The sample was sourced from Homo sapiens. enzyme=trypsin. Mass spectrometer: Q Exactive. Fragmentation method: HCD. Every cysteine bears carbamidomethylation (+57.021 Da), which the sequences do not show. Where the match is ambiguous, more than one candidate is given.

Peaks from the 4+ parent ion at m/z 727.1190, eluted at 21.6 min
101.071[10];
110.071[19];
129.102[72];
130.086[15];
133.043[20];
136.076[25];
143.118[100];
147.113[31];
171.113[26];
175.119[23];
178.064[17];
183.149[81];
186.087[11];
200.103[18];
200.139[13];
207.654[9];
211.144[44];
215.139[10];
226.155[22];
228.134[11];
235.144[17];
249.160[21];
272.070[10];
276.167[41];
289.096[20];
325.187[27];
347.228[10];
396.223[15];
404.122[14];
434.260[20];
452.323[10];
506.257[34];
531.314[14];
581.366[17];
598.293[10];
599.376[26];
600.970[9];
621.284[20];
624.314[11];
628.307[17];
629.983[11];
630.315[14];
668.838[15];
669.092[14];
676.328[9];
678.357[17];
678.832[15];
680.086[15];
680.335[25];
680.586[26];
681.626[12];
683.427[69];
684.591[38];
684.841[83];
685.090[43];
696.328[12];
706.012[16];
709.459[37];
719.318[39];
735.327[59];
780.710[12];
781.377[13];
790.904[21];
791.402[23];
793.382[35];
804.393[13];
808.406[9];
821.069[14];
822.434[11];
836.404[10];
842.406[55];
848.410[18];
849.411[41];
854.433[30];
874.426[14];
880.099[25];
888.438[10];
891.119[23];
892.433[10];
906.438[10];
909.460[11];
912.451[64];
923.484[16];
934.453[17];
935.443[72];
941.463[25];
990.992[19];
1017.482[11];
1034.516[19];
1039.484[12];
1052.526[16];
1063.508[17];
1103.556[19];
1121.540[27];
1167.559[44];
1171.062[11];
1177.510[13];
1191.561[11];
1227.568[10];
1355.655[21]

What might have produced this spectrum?
AVPLNASKQDGPM(ox)PKPHSVSLNDTETR, probability 0.99

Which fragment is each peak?
101.07 = imm(Q); 110.07 = imm(H); 143.12 = a2; 171.11 = b2; 175.12 = y1; 276.17 = y2; 325.19 = internal-PLN; 396.22 = internal-PLNA; 506.26 = y4; 621.28 = y5; 684.59 = y25^4+; 684.84 = y25^4+ isotope; 685.09 = y25^4+ 2nd isotope; 735.33 = y6; 780.71 = y21^3+; 790.90 = y14^2+; 791.40 = y14^2+ isotope; 804.39 = y22^3+; 842.41 = y23^3+; 848.41 = y7; 880.10 = y24^3+; 909.46 = y17-CH4SO^2+; 912.45 = y25^3+; 935.44 = y8; 941.46 = y17^2+; 1017.48 = y9-NH3; 1034.52 = y9; 1121.54 = y10; 1355.66 = y12